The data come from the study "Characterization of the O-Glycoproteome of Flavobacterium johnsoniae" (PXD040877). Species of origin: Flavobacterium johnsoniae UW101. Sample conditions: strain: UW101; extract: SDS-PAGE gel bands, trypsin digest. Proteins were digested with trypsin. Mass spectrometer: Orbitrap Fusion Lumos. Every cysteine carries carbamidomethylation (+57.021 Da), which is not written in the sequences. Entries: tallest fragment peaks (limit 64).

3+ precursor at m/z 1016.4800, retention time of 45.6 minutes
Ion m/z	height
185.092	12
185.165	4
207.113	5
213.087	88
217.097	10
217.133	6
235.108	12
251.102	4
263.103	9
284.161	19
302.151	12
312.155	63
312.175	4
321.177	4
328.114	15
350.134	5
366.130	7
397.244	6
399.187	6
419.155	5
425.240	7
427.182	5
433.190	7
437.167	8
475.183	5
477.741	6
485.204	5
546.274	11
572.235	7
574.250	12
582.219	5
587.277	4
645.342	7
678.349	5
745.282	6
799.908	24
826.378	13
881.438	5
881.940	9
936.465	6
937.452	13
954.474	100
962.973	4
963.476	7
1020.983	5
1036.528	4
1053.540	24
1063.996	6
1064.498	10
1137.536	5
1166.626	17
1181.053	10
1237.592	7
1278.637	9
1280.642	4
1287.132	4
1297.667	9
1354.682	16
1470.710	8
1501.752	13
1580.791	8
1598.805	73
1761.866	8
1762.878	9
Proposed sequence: FDPDVLSFSDYYPFGMLVPNRHESSK [99%]
Error: +0.3 ppm | Bonds covered: 17 of 25 | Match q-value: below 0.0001 | Protein: YD repeat protein (Fjoh_0606, A5FMC0) | Location: 3307-3332 | Stretches of unproven order: F1-D2, P3-D4, S9-D10, P19-R21, H22-E23, S24-K26
Peak identities: y3 = 321.177 | y5 = 587.277 | y8 = 954.474 | y8^2+ = 477.741 | y9 = 1053.540 | y10 = 1166.626 | y11 = 1297.667 | y12 = 1354.682 | y13 = 1501.752 | y14 = 1598.805 | y14^2+ = 799.908 | y15 = 1761.866 | y15^2+ = 881.438 | y16^2+ = 962.973 | y18^2+ = 1063.996 | y19^2+ = 1137.536 | y20^2+ = 1181.053 | y21^2+ = 1237.592 | y22^2+ = 1287.132 | b2 = 263.103 | b4 = 475.183 | b5 = 574.250 | y4-NH3 = 433.190 | y4-NH3^2+ = 217.097 | y8-H2O = 936.465 | y8-NH3 = 937.452 | y11-NH3 = 1280.642 | y14-H2O = 1580.791 | a2 = 235.108 | internal-DP-CO = 185.092 | internal-DP = 213.087 | internal-PFG = 302.151 | internal-PDV = 312.155 | internal-DPD = 328.114 | internal-FSD = 350.134 | internal-SDY = 366.130 | internal-PDVL = 425.240 | internal-DPDV = 427.182 | internal-SFSD = 437.167 | internal-PFGML = 546.274 | internal-PFGMLV = 645.342 | y15^2+ isotope = 881.940 | y16^2+ isotope = 963.476 | y18^2+ isotope = 1064.498 | y15 isotope = 1762.878